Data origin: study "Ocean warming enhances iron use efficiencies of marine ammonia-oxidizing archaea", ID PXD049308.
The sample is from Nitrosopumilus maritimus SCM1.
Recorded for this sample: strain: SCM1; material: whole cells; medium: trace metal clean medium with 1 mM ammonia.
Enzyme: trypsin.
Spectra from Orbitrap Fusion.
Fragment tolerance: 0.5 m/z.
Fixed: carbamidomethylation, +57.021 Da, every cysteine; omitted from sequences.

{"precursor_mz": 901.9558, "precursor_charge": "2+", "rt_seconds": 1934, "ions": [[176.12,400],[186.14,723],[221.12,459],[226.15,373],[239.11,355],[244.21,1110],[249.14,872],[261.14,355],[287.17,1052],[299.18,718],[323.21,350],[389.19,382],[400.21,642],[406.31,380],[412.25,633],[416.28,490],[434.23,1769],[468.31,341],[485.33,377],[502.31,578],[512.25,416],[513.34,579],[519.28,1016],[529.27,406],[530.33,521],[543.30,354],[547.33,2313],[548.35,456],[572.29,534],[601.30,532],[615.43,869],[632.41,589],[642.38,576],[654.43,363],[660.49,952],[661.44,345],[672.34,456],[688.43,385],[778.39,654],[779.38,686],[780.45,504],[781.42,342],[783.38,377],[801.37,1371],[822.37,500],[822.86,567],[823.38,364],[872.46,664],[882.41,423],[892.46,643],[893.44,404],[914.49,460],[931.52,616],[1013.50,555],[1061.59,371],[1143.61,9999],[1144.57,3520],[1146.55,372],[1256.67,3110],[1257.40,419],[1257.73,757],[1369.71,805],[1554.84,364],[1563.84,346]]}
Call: FTGQIIPDCGLEEVPK
Est. probability: 0.90
Modifications: only the fixed ones; Elemental formula: C80H127N19O26S; Mass error: +2.8 ppm; Intensity explained: 63%; Bond coverage: 7 of 15; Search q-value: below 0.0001; From protein: Response regulator receiver protein (Nmar_0978, A9A3E2); Species: Nitrosopumilus maritimus
Marked peaks:
a2	221.12
y2-H2O	226.15
y2	244.21
b2	249.14
a4	406.31
b4-H2O	416.28
b4	434.23
a5	519.28
b5-H2O	529.27
b5-NH3	530.33
b5	547.33
b5 isotope	548.35
y10++	572.29
y5	601.30
a6	632.41
b6-H2O	642.38
b6	660.49
b6 isotope	661.44
b8	872.46
y8-NH3	914.49
y8	931.52
a10	1061.59
y10	1143.61
y10 isotope	1144.57
y11	1256.67
y12	1369.71
y14	1554.84